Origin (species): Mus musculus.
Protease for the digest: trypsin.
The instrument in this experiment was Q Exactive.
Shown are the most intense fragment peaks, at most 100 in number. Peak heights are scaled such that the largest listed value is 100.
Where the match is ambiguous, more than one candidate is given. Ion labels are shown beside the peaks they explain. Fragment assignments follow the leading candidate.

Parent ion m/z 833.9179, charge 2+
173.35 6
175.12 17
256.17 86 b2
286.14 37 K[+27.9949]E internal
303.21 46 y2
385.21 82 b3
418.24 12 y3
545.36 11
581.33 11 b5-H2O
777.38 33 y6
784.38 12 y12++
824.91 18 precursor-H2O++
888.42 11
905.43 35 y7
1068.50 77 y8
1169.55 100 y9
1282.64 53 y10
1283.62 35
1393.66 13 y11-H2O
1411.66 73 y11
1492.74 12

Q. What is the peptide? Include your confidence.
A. VK[+27.9949]ELTYQTEEDRK
Match confidence: 85%

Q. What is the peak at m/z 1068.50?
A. m/z 1068.50 is assigned as y8, that is, the last 8 residues (YQTEEDRK), charge 1+.

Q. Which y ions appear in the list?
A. y2, y3, y6, y7, y8, y9, y10, y11 and y12.